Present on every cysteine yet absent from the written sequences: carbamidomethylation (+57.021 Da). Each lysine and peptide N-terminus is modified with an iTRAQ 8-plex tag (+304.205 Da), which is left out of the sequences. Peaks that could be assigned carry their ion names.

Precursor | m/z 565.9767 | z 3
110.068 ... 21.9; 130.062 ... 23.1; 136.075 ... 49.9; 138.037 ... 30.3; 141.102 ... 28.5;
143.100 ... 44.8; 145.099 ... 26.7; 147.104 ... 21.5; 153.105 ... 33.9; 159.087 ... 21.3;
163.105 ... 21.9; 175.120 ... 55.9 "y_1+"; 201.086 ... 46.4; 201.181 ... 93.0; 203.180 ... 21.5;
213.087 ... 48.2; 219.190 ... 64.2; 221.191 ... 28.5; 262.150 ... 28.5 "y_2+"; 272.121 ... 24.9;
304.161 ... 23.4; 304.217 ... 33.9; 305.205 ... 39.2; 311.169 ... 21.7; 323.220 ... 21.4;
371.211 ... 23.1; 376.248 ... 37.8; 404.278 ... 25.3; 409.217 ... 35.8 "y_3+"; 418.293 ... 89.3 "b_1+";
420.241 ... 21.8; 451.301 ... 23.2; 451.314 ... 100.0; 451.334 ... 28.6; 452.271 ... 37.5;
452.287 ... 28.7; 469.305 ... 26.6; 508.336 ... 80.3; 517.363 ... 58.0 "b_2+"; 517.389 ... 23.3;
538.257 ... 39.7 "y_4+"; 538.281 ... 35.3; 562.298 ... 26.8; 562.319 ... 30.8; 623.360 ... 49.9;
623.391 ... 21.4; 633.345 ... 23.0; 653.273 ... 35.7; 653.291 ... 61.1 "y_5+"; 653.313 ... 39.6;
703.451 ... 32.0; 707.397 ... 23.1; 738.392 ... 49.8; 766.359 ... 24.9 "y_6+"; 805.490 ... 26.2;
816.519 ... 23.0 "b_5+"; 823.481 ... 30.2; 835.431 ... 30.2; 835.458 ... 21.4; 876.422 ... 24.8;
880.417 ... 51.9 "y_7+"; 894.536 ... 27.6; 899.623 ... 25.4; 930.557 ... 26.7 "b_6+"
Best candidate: IVQ[Deamidated]GLNIDEFSR
Confidence: probable, 90%
Mods: deamidation on Q3
Calculated mass: 1694.9146 Da
Precursor error: -3.7 ppm
Source protein: Malate dehydrogenase (Ahy_A09g043413, A0A445BI73)
Residues: 299-310
Protein's organism: Arachis hypogaea
Precursor neutral mass: 1694.908 Da
Order taken from the database: Q3-L5

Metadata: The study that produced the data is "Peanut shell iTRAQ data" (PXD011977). The sample originates from Arachis hypogaea. Experimental condition: run type: fraction series; material: shell; extract: high-pH reversed-phase peptide fraction; itraq channels: mixed treatment conditions. The digest was prepared with trypsin. These spectra were measured on TripleTOF 5600.